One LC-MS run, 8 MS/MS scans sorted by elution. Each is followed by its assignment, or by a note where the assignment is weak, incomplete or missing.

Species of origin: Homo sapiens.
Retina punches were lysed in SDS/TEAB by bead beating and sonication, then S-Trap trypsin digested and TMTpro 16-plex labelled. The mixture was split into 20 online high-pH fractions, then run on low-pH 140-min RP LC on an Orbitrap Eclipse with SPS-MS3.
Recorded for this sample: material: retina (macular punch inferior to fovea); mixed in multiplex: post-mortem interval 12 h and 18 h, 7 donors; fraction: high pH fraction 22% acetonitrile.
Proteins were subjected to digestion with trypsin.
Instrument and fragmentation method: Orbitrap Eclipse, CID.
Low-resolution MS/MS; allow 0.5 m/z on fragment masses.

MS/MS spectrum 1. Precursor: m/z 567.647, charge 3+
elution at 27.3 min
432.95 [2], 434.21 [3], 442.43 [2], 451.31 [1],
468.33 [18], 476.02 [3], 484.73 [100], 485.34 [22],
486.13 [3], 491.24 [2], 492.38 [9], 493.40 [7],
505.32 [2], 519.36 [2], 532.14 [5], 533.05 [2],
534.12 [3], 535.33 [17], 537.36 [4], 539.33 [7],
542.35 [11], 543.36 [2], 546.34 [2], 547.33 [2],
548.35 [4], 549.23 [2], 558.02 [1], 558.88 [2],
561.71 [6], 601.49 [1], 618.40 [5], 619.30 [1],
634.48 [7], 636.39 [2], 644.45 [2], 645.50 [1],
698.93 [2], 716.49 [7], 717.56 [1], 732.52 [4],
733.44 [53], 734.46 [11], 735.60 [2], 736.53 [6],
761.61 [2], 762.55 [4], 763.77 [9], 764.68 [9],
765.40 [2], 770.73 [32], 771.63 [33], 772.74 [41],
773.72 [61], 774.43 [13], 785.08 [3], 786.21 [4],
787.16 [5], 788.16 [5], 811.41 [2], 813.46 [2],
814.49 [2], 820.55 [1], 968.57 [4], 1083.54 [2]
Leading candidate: [+304.2071]-EALN[+0.9840]SC[+57.0215]NK[+304.2071]R, probability 0.98
Calculated monoisotopic mass: 1699.9172 Da; Bonds covered: 5 of 8; Protein match: Nucleolin (NCL, P19338); Location: 538-546; Observed mass: 1699.919 Da
Ions assigned: 968.57 = y5 | 484.73 = y5^2 | 542.35 = y6^2 +N[+0.9840] | 634.48 = y8^2 +AL | 434.21 = b1 +[+304.2071]-E | 505.32 = b2 +A | 618.40 = b3 +L | 733.44 = b4 +N[+0.9840] | 763.77 = b8^2 | 619.30 = b3 13C | 734.46 = b4 13C

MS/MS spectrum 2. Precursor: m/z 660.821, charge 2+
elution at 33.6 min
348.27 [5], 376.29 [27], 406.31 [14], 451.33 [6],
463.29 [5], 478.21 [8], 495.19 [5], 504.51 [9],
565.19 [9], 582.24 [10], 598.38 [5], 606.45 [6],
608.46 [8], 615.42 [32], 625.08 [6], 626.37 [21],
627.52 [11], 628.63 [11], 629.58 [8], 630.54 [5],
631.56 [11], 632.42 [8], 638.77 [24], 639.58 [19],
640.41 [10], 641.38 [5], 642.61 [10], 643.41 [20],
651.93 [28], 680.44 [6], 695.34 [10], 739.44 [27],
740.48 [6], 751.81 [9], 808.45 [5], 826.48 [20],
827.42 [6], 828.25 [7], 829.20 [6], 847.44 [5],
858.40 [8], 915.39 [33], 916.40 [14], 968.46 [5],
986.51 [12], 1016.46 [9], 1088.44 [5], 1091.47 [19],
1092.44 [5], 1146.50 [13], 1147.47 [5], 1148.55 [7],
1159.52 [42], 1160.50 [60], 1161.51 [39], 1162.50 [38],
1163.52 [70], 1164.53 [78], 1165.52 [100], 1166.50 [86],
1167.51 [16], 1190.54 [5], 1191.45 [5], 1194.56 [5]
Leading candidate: [+304.2071]-TGYLSC[+57.0215]C[+57.0215]R, probability 0.99
Calculated monoisotopic mass: 1319.6287 Da; Bonds covered: 7 of 7; Observed mass: 1319.627 Da
Ions assigned: 495.19 = y3 +C[+57.0215]C[+57.0215]R | 582.24 = y4 +S | 695.34 = y5 +L | 348.27 = y5^2 | 858.40 = y6 +Y | 915.39 = y7 +G | 406.31 = b1 +[+304.2071]-T | 463.29 = b2 +G | 626.37 = b3 +Y | 739.44 = b4 +L | 826.48 = b5 +S | 986.51 = b6 +C[+57.0215] | 1146.50 = b7 +C[+57.0215] | 478.21 = y3-NH3 | 565.19 = y4-NH3 | 608.46 = b3-H2O | 808.45 = b5-H2O | 968.46 = b6-H2O | 598.38 = a3 | 651.93 = precursor-H2O^2 | 627.52 = b3 13C | 740.48 = b4 13C | 827.42 = b5 13C | 916.40 = y7 13C | 1147.47 = b7 13C

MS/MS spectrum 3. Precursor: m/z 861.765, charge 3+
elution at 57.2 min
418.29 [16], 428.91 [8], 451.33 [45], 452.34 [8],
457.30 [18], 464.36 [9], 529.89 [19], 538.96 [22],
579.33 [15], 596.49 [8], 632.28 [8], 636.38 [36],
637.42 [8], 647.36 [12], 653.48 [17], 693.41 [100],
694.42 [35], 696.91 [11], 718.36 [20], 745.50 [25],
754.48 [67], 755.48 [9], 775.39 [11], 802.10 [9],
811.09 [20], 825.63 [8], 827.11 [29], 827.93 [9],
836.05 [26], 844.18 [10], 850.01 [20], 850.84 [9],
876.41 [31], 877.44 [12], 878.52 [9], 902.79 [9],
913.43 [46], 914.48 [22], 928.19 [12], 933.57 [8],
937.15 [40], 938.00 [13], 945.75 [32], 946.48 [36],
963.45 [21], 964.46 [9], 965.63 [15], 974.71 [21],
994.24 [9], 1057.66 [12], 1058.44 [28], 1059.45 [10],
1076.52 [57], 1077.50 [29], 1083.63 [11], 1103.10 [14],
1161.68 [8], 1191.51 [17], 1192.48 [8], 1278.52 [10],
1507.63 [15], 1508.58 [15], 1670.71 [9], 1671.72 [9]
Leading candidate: [+304.2071]-IGGDAGTSLN[+0.9840]SNDYGYGGQK[+304.2071], probability 0.30
Observed mass: 2582.273 Da
Ions assigned: 451.33 = y1 +K[+304.2071] | 579.33 = y2 +Q | 636.38 = y3 +G | 693.41 = y4 +G | 428.91 = y5^2 +Y | 913.43 = y6 +G | 1191.51 = y8 +DY | 653.48 = y9^2 +N | 811.09 = y12^2 +LN[+0.9840]S | 933.57 = y15^2 +GTS | 1083.63 = y19^2 | 418.29 = b1 +[+304.2071]-I | 647.36 = b4 +GGD | 718.36 = b5 +A | 775.39 = b6 +G | 876.41 = b7 +T | 963.45 = b8 +S | 1278.52 = b11 +LN[+0.9840]S | 1670.71 = b14 +NDY | 836.05 = b14^2 | 945.75 = b16^2 +GY | 974.71 = b17^2 +G | 937.15 = b16-H2O^2 | 965.63 = b17-H2O^2 | 457.30 = b2-H2O or y6^2 | 538.96 = y7^2 or b9^2 | 596.49 = b10^2 or y8^2 | 696.91 = y10^2 or b12^2 | 745.50 = b13-H2O^2 or y11-H2O^2 | 754.48 = y11^2 or b13^2 | 1076.52 = y7 or b9 | 1507.63 = y11 or b13 | 452.34 = y1 13C | 637.42 = y3 13C | 694.42 = y4 13C | 877.44 = b7 13C | 914.48 = y6 13C | 964.46 = b8 13C | 1192.48 = y8 13C | 1671.72 = b14 13C

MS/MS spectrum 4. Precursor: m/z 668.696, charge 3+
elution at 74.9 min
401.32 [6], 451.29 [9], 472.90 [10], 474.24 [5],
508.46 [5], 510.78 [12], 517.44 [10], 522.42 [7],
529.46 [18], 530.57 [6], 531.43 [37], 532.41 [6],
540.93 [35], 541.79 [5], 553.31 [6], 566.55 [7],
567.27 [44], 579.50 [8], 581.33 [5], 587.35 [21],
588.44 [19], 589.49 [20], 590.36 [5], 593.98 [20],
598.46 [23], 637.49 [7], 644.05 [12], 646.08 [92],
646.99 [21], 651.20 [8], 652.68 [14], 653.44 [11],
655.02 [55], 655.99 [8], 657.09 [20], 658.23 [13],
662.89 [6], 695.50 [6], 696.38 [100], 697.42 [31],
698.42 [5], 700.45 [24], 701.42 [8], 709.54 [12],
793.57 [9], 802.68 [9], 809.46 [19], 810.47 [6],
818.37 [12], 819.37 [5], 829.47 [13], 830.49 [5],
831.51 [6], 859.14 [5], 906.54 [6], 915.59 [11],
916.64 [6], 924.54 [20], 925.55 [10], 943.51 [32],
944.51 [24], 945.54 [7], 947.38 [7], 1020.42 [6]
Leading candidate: [+304.2071]-LYDLN[+0.9840]HNEIGELIR, probability 0.98
Calculated monoisotopic mass: 2003.0648 Da; Bonds covered: 11 of 13; Protein match: U5 small nuclear ribonucleoprotein 200 kDa helicase (SNRNP200, O75643); Location: 1153-1166; Observed mass: 2003.066 Da
Ions assigned: 401.32 = y3 +LIR | 587.35 = y5 +GE | 700.45 = y6 +I | 829.47 = y7 +E | 943.51 = y8 +N | 540.93 = y9^2 +H | 598.46 = y10^2 +N[+0.9840] | 655.02 = y11^2 +L | 581.33 = b2 +[+304.2071]-LY | 696.38 = b3 +D | 809.46 = b4 +L | 924.54 = b5 +N[+0.9840] | 531.43 = b6^2 +H | 652.68 = b8^2 +NE | 709.54 = b9^2 +I | 802.68 = b11^2 +GE | 859.14 = b12^2 +L | 915.59 = b13^2 +I | 589.49 = y10-H2O^2 | 644.05 = b8-H2O^2 | 553.31 = a2 | 697.42 = b3 13C | 701.42 = y6 13C | 810.47 = b4 13C | 830.49 = y7 13C | 925.55 = b5 13C | 944.51 = y8 13C

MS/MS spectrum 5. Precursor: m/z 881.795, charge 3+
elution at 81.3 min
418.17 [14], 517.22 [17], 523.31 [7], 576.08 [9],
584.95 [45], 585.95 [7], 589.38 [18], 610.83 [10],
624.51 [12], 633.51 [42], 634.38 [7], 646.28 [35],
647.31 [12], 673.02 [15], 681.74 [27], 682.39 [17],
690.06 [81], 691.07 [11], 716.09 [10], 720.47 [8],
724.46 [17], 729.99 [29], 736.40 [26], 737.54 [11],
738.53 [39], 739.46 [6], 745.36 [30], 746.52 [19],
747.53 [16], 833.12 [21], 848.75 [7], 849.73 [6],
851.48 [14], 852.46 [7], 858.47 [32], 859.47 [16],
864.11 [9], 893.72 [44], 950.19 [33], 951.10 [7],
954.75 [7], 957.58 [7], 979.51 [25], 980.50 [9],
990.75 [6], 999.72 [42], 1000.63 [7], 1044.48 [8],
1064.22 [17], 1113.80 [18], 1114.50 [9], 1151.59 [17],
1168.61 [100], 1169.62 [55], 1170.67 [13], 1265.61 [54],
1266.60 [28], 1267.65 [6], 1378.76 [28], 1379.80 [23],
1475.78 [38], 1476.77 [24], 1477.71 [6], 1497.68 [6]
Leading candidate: [+304.2071]-GQVFDQN[+0.9840]GNPLPNVIVEVQDR, probability 0.50 / [+304.2071]-GQVFDQNGN[+0.9840]PLPNVIVEVQDR, probability 0.45
Localization is not certain.
Protein match: Carboxypeptidase M (CPM, P14384); Location: 317-337; Observed mass: 2642.363 Da
Ions assigned, taking the likeliest candidate: 418.17 = y3 +QDR | 517.22 = y4 +V | 646.28 = y5 +E | 745.36 = y6 +V | 858.47 = y7 +I | 957.58 = y8 +V | 1168.61 = y10 +PN | 584.95 = y10^2 | 1378.76 = y12 +PL | 690.06 = y12^2 | 833.12 = y15^2 +N[+0.9840]GN | 954.75 = y17^2 +DQ | 589.38 = b3 +[+304.2071]-GQV | 736.40 = b4 +F | 851.48 = b5 +D | 979.51 = b6 +Q | 1151.59 = b8 +N[+0.9840]G | 1265.61 = b9 +N | 681.74 = b10^2 +P | 1475.78 = b11 +L | 738.53 = b11^2 | 893.72 = b14^2 +PNV | 950.19 = b15^2 +I | 999.72 = b16^2 +V | 1064.22 = b17^2 +E | 1113.80 = b18^2 +V | 673.02 = b10-H2O^2 | 990.75 = b16-H2O^2 | 647.31 = y5 13C | 737.54 = b4 13C | 746.52 = y6 13C | 852.46 = b5 13C | 859.47 = y7 13C | 980.50 = b6 13C | 1169.62 = y10 13C | 1266.60 = b9 13C | 1379.80 = y12 13C | 1476.77 = b11 13C

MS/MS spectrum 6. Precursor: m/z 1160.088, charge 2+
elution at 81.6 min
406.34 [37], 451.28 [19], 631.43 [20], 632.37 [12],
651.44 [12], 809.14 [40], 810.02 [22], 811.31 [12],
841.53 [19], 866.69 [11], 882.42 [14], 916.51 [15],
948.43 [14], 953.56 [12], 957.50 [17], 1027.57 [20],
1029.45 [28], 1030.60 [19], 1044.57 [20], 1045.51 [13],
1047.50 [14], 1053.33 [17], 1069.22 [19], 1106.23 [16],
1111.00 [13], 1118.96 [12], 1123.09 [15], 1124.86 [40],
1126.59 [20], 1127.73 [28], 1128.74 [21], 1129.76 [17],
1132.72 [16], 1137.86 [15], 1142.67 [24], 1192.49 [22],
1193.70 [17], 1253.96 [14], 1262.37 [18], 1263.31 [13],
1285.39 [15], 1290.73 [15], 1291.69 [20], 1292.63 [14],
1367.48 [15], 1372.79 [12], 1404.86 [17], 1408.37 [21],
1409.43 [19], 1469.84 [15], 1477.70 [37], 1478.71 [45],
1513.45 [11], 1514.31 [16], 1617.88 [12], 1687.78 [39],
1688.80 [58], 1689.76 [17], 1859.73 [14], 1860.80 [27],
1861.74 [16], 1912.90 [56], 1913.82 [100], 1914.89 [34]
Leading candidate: [+304.2071]-TPQPIGEVYFAETFDSGR at M+1, probability 0.90
Calculated monoisotopic mass: 2317.1551 Da; Bonds covered: 8 of 17; Protein match: Calmegin (CLGN, O14967); Location: 53-70; Observed mass: 2318.161 Da (M+1 peak)
Ions assigned: 811.31 = y7 | 882.42 = y8 +A | 1029.45 = y9 +F | 1192.49 = y10 +Y | 1291.69 = y11 +V | 1477.70 = y13 +GE | 1687.78 = y15 +PI | 1912.90 = y17 +PQ | 406.34 = b1 +[+304.2071]-T | 631.43 = b3 +PQ | 841.53 = b5 +PI | 1027.57 = b7 +GE | 1126.59 = b8 +V | 1030.60 = y9 13C | 1292.63 = y11 13C

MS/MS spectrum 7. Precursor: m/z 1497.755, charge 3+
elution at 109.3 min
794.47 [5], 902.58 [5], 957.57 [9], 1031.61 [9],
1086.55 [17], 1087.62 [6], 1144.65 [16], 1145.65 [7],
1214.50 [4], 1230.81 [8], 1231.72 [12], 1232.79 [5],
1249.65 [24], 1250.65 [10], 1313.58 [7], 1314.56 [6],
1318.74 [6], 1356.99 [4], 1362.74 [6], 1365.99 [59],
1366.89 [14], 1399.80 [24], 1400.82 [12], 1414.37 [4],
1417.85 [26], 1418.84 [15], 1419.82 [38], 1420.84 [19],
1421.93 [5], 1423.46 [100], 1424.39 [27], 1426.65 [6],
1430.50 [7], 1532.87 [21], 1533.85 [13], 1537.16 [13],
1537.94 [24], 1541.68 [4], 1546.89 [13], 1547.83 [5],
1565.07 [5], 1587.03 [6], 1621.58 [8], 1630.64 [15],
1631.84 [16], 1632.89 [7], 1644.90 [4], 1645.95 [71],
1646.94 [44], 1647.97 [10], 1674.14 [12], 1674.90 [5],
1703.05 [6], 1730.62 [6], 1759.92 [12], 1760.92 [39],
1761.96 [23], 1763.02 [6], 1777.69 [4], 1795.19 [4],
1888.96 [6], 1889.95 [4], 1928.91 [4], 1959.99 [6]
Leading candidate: [+304.2071]-QIQDLELSSVEVDPC[+57.0215]GDAQAAAEGAVLGLYEYDDLK[+304.2071] at M+1, probability 0.95
Calculated monoisotopic mass: 4489.2344 Da; Bonds covered: 20 of 35; Protein match: Cytosol aminopeptidase (LAP3, P28838); Location: 131-166; Observed mass: 4490.243 Da (M+1 peak)
Ions assigned: 794.47 = y4 | 957.57 = y5 +Y | 1086.55 = y6 +E | 1249.65 = y7 +Y | 1362.74 = y8 +L | 1419.82 = y9 +G | 1532.87 = y10 +L | 1759.92 = y13 +GAV | 1888.96 = y14 +E | 1959.99 = y15 +A | 1423.46 = y24^2 | 1537.16 = y26^2 +EV | 1587.03 = y27^2 +V | 1630.64 = y28^2 +S | 1674.14 = y29^2 +S | 1730.62 = y30^2 +L | 1795.19 = y31^2 +E | 902.58 = b5 | 1031.61 = b6 +E | 1144.65 = b7 +L | 1231.72 = b8 +S | 1318.74 = b9 +S | 1417.85 = b10 +V | 1546.89 = b11 +E | 1645.95 = b12 +V | 1760.92 = b13 +D | 1230.81 = b20^2 | 1621.58 = b29^2 | 1414.37 = y24-H2O^2 | 1399.80 = b10-H2O | 1365.99 = y23^2 or b23^2 | 1087.62 = y6 13C | 1145.65 = b7 13C | 1232.79 = b8 13C | 1250.65 = y7 13C | 1418.84 = b10 13C | 1420.84 = y9 13C | 1533.85 = y10 13C | 1547.83 = b11 13C | 1646.94 = b12 13C | 1761.96 = b13 13C | 1889.95 = y14 13C

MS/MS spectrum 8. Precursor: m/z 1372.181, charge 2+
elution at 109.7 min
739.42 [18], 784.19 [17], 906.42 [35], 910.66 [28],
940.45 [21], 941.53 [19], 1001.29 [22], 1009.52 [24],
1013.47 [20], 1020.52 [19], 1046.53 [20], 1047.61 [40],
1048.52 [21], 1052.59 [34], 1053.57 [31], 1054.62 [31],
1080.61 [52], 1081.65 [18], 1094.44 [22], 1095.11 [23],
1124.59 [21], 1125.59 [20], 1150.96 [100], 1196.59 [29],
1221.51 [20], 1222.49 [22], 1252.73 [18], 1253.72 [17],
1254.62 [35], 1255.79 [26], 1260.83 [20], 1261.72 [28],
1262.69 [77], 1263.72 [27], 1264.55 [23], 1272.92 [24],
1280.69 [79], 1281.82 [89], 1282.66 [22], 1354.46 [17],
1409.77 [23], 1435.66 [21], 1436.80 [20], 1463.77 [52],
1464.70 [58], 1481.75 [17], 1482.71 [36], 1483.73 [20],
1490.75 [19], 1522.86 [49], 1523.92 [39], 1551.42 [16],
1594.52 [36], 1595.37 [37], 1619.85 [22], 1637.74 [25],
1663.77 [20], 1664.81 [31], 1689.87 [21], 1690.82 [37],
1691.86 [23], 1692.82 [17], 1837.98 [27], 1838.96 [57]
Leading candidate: [+304.2071]-TLSSSTQASIEIDSLYEGIDFY, probability 0.90
Calculated monoisotopic mass: 2742.3448 Da; Bonds covered: 7 of 21; Protein match: Heat shock cognate 71 kDa protein (HSPA8, P11142); Location: 273-294; Observed mass: 2742.347 Da
Ions assigned: 906.42 = y7 | 1221.51 = y10 +DSL | 1463.77 = y12 +EI | 1663.77 = y14 +SI | 1009.52 = b7 | 1080.61 = b8 +A | 1280.69 = b10 +SI | 1409.77 = b11 +E | 1522.86 = b12 +I | 1637.74 = b13 +D | 1837.98 = b15 +SL | 1262.69 = b10-H2O | 1619.85 = b13-H2O | 1052.59 = a8 | 1252.73 = a10 | 1081.65 = b8 13C | 1464.70 = y12 13C | 1523.92 = b12 13C